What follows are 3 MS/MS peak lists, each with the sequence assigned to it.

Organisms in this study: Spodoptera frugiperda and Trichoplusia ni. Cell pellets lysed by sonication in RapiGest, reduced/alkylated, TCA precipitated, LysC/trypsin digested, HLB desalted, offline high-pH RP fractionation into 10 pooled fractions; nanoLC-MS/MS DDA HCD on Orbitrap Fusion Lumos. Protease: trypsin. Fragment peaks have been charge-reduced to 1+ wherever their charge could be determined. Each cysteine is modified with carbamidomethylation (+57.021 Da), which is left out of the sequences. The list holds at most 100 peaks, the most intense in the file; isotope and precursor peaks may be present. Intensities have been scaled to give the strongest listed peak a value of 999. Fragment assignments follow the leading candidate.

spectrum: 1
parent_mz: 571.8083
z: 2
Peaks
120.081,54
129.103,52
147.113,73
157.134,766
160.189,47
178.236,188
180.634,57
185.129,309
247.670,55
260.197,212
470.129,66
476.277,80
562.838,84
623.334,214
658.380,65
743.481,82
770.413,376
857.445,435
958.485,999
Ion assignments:
- 147.11: y1 +K
- 260.20: y2 +I
- 476.28: y4 +TN[+0.9840]
- 623.33: y5 +F
- 770.41: y6 +F
- 857.45: y7 +S
- 958.49: y8 +T
- 185.13: b2 +AL
- 129.10: y1-H2O
- 157.13: a2
- 120.08: imm(F)
Peptide: ALTSFFTN[+0.9840]IK (0.98)
Mods: deamidation on N8 | Theoretical neutral mass: 1141.6019 Da

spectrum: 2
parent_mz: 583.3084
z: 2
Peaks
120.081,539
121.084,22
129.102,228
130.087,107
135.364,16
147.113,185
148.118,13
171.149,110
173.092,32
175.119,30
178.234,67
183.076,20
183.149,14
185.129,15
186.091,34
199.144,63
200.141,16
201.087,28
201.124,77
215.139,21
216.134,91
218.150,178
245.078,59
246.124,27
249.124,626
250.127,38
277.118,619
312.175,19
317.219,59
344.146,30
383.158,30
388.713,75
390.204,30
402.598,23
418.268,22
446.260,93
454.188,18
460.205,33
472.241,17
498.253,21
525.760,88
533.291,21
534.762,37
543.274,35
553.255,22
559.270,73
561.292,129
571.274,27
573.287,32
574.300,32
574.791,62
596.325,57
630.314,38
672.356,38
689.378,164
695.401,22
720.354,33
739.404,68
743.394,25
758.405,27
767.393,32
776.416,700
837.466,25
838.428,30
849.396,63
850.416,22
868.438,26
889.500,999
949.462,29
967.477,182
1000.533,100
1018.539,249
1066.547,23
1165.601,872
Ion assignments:
- 147.11: y1 +K
- 218.15: y2 +A
- 317.22: y3 +V
- 446.26: y4 +E
- 561.29: y5 +D
- 689.38: y6 +K
- 776.42: y7 +S
- 388.71: y7++
- 889.50: y8 +I
- 1018.54: y9 +E
- 277.12: b2 +FE
- 390.20: b3 +I
- 720.35: b6 +SKD
- 849.40: b7 +E
- 129.10: y1-H2O
- 130.09: y1-NH3
- 200.14: y2-H2O
- 201.12: y2-NH3
- 543.27: y5-H2O
- 672.36: y6-NH3
- 758.41: y7-H2O
- 1000.53: y9-H2O
- 249.12: a2
- 574.30: p-H2O++
- 574.79: p-NH3++
- 216.13: SK internal
- 245.08: DE internal
- 344.15: DEV internal
- 460.21: SKDE internal
- 472.24: KDEV internal
- 120.08: imm(F)
- 121.08: imm(F) M+1
- 250.13: a2 M+1
Peptide: FEISKDEVAK (0.99)
Mods: none | Theoretical neutral mass: 1164.6027 Da | Cleavage: one end was not made by the enzyme

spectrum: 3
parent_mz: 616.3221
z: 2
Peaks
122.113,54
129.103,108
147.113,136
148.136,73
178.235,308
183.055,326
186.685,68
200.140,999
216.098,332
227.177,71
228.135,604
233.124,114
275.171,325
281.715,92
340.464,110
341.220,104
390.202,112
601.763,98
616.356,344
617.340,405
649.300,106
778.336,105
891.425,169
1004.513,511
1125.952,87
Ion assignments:
- 147.11: y1 +K
- 275.17: y2 +Q
- 390.20: y3 +N[+0.9840]
- 649.30: y5 +MQ
- 778.34: y6 +E
- 891.43: y7 +I
- 1004.51: y8 +I
- 228.14: b2 +NI
- 341.22: b3 +I
- 129.10: y1-H2O
- 200.14: a2
- 227.18: II internal
Peptide: NIIIEMQN[+0.9840]QK (0.95)
Mods: deamidation on N8 | Theoretical neutral mass: 1230.6278 Da | Protein: Methionine synthase reductase (LOC113505823, A0A7E5WWD1) | Protein's organism: Trichoplusia ni